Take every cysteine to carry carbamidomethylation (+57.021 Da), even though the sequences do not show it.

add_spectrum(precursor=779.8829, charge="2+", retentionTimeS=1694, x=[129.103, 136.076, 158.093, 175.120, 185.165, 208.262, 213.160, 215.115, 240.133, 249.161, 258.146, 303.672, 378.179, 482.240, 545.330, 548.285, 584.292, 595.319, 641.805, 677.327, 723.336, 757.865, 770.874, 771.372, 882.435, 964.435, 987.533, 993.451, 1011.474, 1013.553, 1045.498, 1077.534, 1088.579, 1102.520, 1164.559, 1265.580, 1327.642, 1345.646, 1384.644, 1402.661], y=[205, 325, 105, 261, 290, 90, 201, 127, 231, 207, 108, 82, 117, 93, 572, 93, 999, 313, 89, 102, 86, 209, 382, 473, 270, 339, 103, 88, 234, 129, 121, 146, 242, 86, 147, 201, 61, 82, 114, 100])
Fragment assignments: -
First choice: no peptide assigned
Observed mass: 1557.751 Da

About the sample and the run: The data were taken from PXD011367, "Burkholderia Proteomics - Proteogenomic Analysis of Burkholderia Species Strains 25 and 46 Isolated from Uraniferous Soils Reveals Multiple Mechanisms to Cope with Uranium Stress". Taxon: Burkholderia sp. H5.7(2011). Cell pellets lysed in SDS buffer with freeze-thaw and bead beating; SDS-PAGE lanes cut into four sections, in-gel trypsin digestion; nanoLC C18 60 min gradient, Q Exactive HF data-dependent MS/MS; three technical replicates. The sample: strain: SRS-46; genome: SAMN08567954; material: cells; treatment: untreated (no uranium); dose: 0 µM uranium; time: 1 day; medium: 4 M medium with 0.04% yeast extract. The proteins were cleaved with trypsin.